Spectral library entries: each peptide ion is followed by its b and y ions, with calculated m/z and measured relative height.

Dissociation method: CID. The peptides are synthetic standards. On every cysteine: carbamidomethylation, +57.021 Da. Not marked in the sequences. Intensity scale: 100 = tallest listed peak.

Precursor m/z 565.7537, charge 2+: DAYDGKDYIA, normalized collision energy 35
187.0713   3 b2 | 203.1390   3 y2 | 305.1658   3 y5^2 | 350.1347   8 b3 | 366.2024   2 y3 | 383.1561   2 b7^2 | 464.6878   17 b8^2 | 465.1616   14 b4 | 472.7216   32 y8^2 | 481.2293   2 y4 |
508.2402   26 y9^2 | 521.2298   96 b9^2 | 522.1830   60 b5 | 609.3243   4 y5 | 650.2780   5 b6 | 666.3457   14 y6 | 765.3050   4 b7 | 781.3727   28 y7 | 928.3683   100 b8 | 944.4360   12 y8 |
1041.4524   11 b9

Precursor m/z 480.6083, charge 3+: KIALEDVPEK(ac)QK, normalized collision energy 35
336.1898   100 y5^2 | 385.7240   34 y6^2 | 426.3075   1 b4 | 433.7527   1 b8^2 | 443.2375   1 y7^2 | 555.3501   1 b5 | 574.3195   2 y4 | 583.3268   2 b10^2 | 647.3561   2 b11^2 | 656.3614   1 y11^2 |
670.3770   24 b6 | 671.3723   59 y5 | 769.4454   37 b7 | 770.4407   11 y6

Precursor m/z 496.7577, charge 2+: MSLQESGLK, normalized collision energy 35
147.1128   6 y1 | 219.0798   33 b2 | 260.1969   2 y2 | 317.2183   13 y3 | 332.1638   9 b3 | 387.7214   56 y7^2 | 404.2504   23 y4 | 431.2375   6 y8^2 | 460.2224   20 b4 | 533.2930   51 y5 |
589.2650   9 b5 | 661.3515   77 y6 | 676.2971   3 b6 | 733.3185   1 b7 | 774.4356   100 y7 | 846.4026   11 b8 | 861.4677   86 y8

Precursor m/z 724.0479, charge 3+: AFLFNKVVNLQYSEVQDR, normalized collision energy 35
219.1128   7 b2 | 259.1401   1 y4^2 | 290.1459   6 y2 | 332.1969   18 b3 | 367.1774   3 y6^2 | 418.2045   21 y3 | 448.7090   8 y7^2 | 460.2737   2 b8^2 | 479.2653   10 b4 | 512.7383   15 y8^2 |
517.2729   36 y4 | 569.2804   14 y9^2 | 573.8372   6 b10^2 | 593.3082   2 b5 | 626.3018   27 y10^2 | 637.8664   16 b11^2 | 646.3155   25 y5 | 675.8361   26 y11^2 | 733.3475   52 y6 | 762.9141   9 b13^2 |
789.4177   1 y13^2 | 820.4716   25 b7 | 827.4354   13 b14^2 | 846.4392   62 y14^2 | 876.9696   10 b15^2 | 896.4108   65 y7 | 919.5400   82 b8 | 940.9989   3 b16^2 | 976.5154   100 y16^2 | 1024.4694   17 y8 |
1033.5829   12 b9 | 1137.5535   4 y9 | 1146.6670   8 b10 | 1251.5964   3 y10 | 1274.7256   6 b11 | 1437.7889   1 b12

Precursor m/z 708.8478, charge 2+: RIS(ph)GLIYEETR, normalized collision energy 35
270.1924   10 b2 | 276.1666   73 y2 | 405.2092   25 y3 | 437.1908   6 b3 | 462.2453   1 y7^2 | 490.7560   1 y8^2 | 494.2123   3 b4 | 506.7468   3 b8^2 | 534.2518   15 y4 | 607.2963   23 b5 |
621.7919   2 b10^2 | 630.7972   2 y10^2 | 697.3151   45 y5 | 720.3804   22 b6 | 810.3992   36 y6 | 883.4437   15 b7 | 923.4833   8 y7 | 980.5048   100 y8 | 1012.4863   17 b8 | 1141.5289   35 b9 |
1147.5031   17 y9 | 1242.5765   2 b10 | 1260.5872   2 y10

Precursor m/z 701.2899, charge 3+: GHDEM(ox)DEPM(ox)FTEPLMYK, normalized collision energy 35
310.1146   9 b3 | 326.1804   1 y5^2 | 390.7017   1 y6^2 | 415.6347   3 b7^2 | 441.2166   6 y3 | 464.1611   3 b8^2 | 514.7597   5 y8^2 | 537.6788   19 b9^2 | 554.3007   2 y4 | 586.1926   5 b5 |
588.2774   3 y9^2 | 611.2130   22 b10^2 | 636.8038   100 y10^2 | 651.3535   26 y5 | 661.7368   18 b11^2 | 726.2581   19 b12^2 | 758.8386   2 y12^2 | 780.3961   18 y6 | 830.2621   47 b7 | 831.3265   21 b14^2 |
832.3563   8 y13^2 | 881.4437   18 y7 | 896.8468   11 b15^2 | 927.3149   2 b8 | 954.3910   1 y15^2 | 978.3784   13 b16^2 | 1028.5121   16 y8 | 1074.3503   4 b9 | 1175.5475   2 y9 | 1221.4187   1 b10 |
1272.6003   2 y10

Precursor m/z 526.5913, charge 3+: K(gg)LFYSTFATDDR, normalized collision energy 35
175.1190   4 y1 | 253.6139   3 y4^2 | 289.1324   13 y5^2 | 290.1459   16 y2 | 333.6841   3 b4^2 | 356.2292   8 b2 | 362.6667   42 y6^2 | 377.2001   3 b5^2 | 405.1729   39 y3 | 413.1905   9 y7^2 |
427.7240   18 b6^2 | 456.7065   19 y8^2 | 501.2582   76 b7^2 | 503.2976   10 b3 | 506.2205   100 y4 | 536.7767   42 b8^2 | 538.2382   7 y9^2 | 577.2576   74 y5 | 587.3006   34 b9^2 | 611.7724   6 y10^2 |
644.8140   8 b10^2 | 666.3610   5 b4 | 668.3144   2 y11^2 | 702.3275   4 b11^2 | 724.3260   18 y6 | 753.3930   14 b5 | 825.3737   3 y7 | 854.4407   35 b6 | 1001.5091   10 b7 | 1072.5463   1 b8

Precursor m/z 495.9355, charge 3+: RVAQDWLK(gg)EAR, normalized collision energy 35
175.1190   5 y1 | 228.1399   2 b4^2 | 246.1561   25 y2 | 256.1768   2 b2 | 309.1719   15 y4^2 | 327.2139   9 b3 | 365.7140   28 y5^2 | 375.1987   39 y3 | 378.6930   17 b6^2 | 435.2350   8 b7^2 |
455.2725   15 b4 | 458.7536   64 y6^2 | 516.2671   3 y7^2 | 556.3040   8 b8^2 | 570.2994   62 b5 | 580.2964   1 y8^2 | 617.3365   100 y4 | 620.8253   6 b9^2 | 656.3439   9 b10^2 | 665.3491   2 y10^2 |
730.4206   33 y5 | 756.3787   47 b6 | 869.4628   26 b7 | 916.4999   1 y6

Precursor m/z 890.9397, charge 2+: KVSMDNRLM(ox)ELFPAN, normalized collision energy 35
301.1506   30 y3 | 446.2432   1 b4 | 448.2191   18 y4 | 546.2704   2 b9^2 | 553.7868   2 y9^2 | 561.2701   16 b5 | 610.8082   2 y10^2 | 667.3338   12 b11^2 | 668.3217   3 y11^2 | 675.3130   2 b6 |
690.3457   2 y6 | 733.8420   3 y12^2 | 740.8680   100 b12^2 | 777.3580   9 y13^2 | 789.3943   14 b13^2 | 824.9129   70 b14^2 | 826.8922   9 y14^2 | 831.4141   5 b7 | 837.3811   5 y7 | 944.4982   6 b8 |
1091.5336   7 b9 | 1106.5663   3 y9 | 1220.5762   22 b10 | 1333.6603   26 b11 | 1335.6361   6 y11 | 1480.7286   76 b12 | 1553.7086   2 y13